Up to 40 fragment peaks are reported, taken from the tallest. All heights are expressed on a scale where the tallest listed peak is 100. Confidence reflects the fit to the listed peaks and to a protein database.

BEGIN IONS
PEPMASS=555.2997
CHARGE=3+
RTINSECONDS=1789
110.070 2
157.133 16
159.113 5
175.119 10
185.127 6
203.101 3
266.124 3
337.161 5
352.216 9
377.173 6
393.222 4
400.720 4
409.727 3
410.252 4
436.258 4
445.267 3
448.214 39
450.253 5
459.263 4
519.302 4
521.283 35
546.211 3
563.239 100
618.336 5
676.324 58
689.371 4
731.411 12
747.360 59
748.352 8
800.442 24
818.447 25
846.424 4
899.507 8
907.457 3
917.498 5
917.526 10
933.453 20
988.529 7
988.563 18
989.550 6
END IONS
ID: ALAHQPISVAIDASDR [99%]
Modified residues: none
Molecular formula: C71H118N22O24
Monoisotopic mass: 1662.8689 Da
Mass error: +5.0 ppm
Backbone bonds with an ion: 12 of 15
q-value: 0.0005
Observed mass: 1662.877 Da
Residues whose order the peaks leave open: A1-L2, A3-H4, S14-D15
Assignments: 175.119 [y1 +R], 377.173 [y3 +SD], 448.214 [y4 +A], 563.239 [y5 +D], 676.324 [y6 +I], 747.360 [y7 +A], 846.424 [y8 +V], 933.453 [y9 +S], 185.127 [b2 +AL], 393.222 [b4 +AH], 521.283 [b5 +Q], 618.336 [b6 +P], 731.411 [b7 +I], 818.447 [b8 +S], 409.727 [b8(2+)], 917.526 [b9 +V], 459.263 [b9(2+)], 988.563 [b10 +A], 546.211 [y5-NH3], 800.442 [b8-H2O], 400.720 [b8-H2O(2+)], 899.507 [b9-H2O], 450.253 [b9-H2O(2+)], 157.133 [a2], 266.124 [int. HQ], 337.161 [int. AHQ], 110.070 [Imm-H]

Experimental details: The sample under study is from Cannabis sativa. The study asks how cadmium and zinc stress affect bast fibre formation in young hemp hypocotyls, and whether silicon protects against them. Plants were grown as control, silicon alone, cadmium, cadmium plus silicon, zinc, and zinc plus silicon, with 4 biological replicates each. Hypocotyl cell wall proteins were extracted in fractions and analysed by proteomics alongside microscopy. Recorded for this sample: material: hypocotyl; treatment: cadmium + silicon. The protein sample was treated with trypsin for digestion. Instrument used: TripleTOF 6600. Fragmentation used: CID.